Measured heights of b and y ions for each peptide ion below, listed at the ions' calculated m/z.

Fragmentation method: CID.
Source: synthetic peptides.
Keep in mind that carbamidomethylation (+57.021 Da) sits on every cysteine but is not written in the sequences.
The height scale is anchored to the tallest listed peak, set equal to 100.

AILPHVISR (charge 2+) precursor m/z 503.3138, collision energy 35
moz: 175.12 | intensity: 8 | assignment: y1+
moz: 185.13 | intensity: 18 | assignment: b2+
moz: 262.15 | intensity: 2 | assignment: y2+
moz: 266.67 | intensity: 1 | assignment: b5++
moz: 298.21 | intensity: 10 | assignment: b3+
moz: 306.18 | intensity: 35 | assignment: y5++
moz: 316.20 | intensity: 1 | assignment: b6++
moz: 354.71 | intensity: 100 | assignment: y6++
moz: 375.24 | intensity: 8 | assignment: y3+
moz: 395.27 | intensity: 1 | assignment: b4+
moz: 411.25 | intensity: 60 | assignment: y7++
moz: 416.26 | intensity: 1 | assignment: b8++
moz: 467.80 | intensity: 3 | assignment: y8++
moz: 474.30 | intensity: 12 | assignment: y4+
moz: 532.32 | intensity: 1 | assignment: b5+
moz: 611.36 | intensity: 6 | assignment: y5+
moz: 631.39 | intensity: 4 | assignment: b6+
moz: 708.42 | intensity: 85 | assignment: y6+
moz: 744.48 | intensity: 2 | assignment: b7+
moz: 821.50 | intensity: 10 | assignment: y7+
moz: 831.51 | intensity: 5 | assignment: b8+
moz: 934.58 | intensity: 1 | assignment: y8+

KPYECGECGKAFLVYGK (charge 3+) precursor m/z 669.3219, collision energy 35
moz: 195.11 | intensity: 1 | assignment: b3++
moz: 204.13 | intensity: 2 | assignment: y2+
moz: 226.15 | intensity: 3 | assignment: b2+
moz: 290.18 | intensity: 1 | assignment: y5++
moz: 339.65 | intensity: 1 | assignment: b5++
moz: 363.71 | intensity: 1 | assignment: y6++
moz: 367.20 | intensity: 13 | assignment: y3+
moz: 368.16 | intensity: 2 | assignment: b6++
moz: 389.22 | intensity: 1 | assignment: b3+
moz: 399.23 | intensity: 1 | assignment: y7++
moz: 432.68 | intensity: 1 | assignment: b7++
moz: 463.28 | intensity: 2 | assignment: y8++
moz: 466.27 | intensity: 5 | assignment: y4+
moz: 491.79 | intensity: 2 | assignment: y9++
moz: 512.70 | intensity: 1 | assignment: b8++
moz: 518.26 | intensity: 2 | assignment: b4+
moz: 541.21 | intensity: 2 | assignment: b9++
moz: 571.80 | intensity: 20 | assignment: y10++
moz: 579.35 | intensity: 5 | assignment: y5+
moz: 605.26 | intensity: 5 | assignment: b10++
moz: 636.33 | intensity: 2 | assignment: y11++
moz: 640.77 | intensity: 8 | assignment: b11++
moz: 664.84 | intensity: 1 | assignment: y12++
moz: 678.29 | intensity: 2 | assignment: b5+
moz: 714.31 | intensity: 3 | assignment: b12++
moz: 726.42 | intensity: 10 | assignment: y6+
moz: 735.31 | intensity: 2 | assignment: b6+
moz: 744.85 | intensity: 13 | assignment: y13++
moz: 770.85 | intensity: 3 | assignment: b13++
moz: 797.46 | intensity: 19 | assignment: y7+
moz: 809.37 | intensity: 19 | assignment: y14++
moz: 820.38 | intensity: 16 | assignment: b14++
moz: 864.36 | intensity: 11 | assignment: b7+
moz: 890.91 | intensity: 30 | assignment: y15++
moz: 901.92 | intensity: 8 | assignment: b15++
moz: 925.55 | intensity: 1 | assignment: y8+
moz: 930.43 | intensity: 11 | assignment: b16++
moz: 939.43 | intensity: 100 | assignment: y16++
moz: 982.57 | intensity: 4 | assignment: y9+
moz: 1024.39 | intensity: 4 | assignment: b8+
moz: 1081.41 | intensity: 6 | assignment: b9+
moz: 1142.60 | intensity: 2 | assignment: y10+
moz: 1209.50 | intensity: 1 | assignment: b10+
moz: 1271.65 | intensity: 1 | assignment: y11+
moz: 1280.54 | intensity: 1 | assignment: b11+
moz: 1328.67 | intensity: 1 | assignment: y12+
moz: 1427.61 | intensity: 1 | assignment: b12+
moz: 1488.70 | intensity: 1 | assignment: y13+
moz: 1617.74 | intensity: 1 | assignment: y14+
moz: 1639.76 | intensity: 1 | assignment: b14+

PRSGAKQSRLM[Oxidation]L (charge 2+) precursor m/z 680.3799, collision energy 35
moz: 254.16 | intensity: 1 | assignment: b2+
moz: 279.14 | intensity: 25 | assignment: y2+
moz: 299.18 | intensity: 1 | assignment: b6++
moz: 341.19 | intensity: 3 | assignment: b3+
moz: 363.21 | intensity: 1 | assignment: b7++
moz: 382.21 | intensity: 2 | assignment: y6++
moz: 392.22 | intensity: 1 | assignment: y3+
moz: 398.21 | intensity: 1 | assignment: b4+
moz: 446.26 | intensity: 1 | assignment: y7++
moz: 469.25 | intensity: 2 | assignment: b5+
moz: 510.29 | intensity: 1 | assignment: y9++
moz: 541.31 | intensity: 14 | assignment: b10++
moz: 548.32 | intensity: 1 | assignment: y4+
moz: 597.35 | intensity: 5 | assignment: b6+
moz: 614.83 | intensity: 100 | assignment: b11++
moz: 635.35 | intensity: 7 | assignment: y5+
moz: 725.41 | intensity: 2 | assignment: b7+
moz: 763.41 | intensity: 1 | assignment: y6+
moz: 812.44 | intensity: 6 | assignment: b8+
moz: 891.51 | intensity: 2 | assignment: y7+
moz: 962.55 | intensity: 1 | assignment: y8+
moz: 968.54 | intensity: 1 | assignment: b9+
moz: 1019.57 | intensity: 5 | assignment: y9+
moz: 1081.62 | intensity: 47 | assignment: b10+
moz: 1106.60 | intensity: 1 | assignment: y10+
moz: 1228.66 | intensity: 8 | assignment: b11+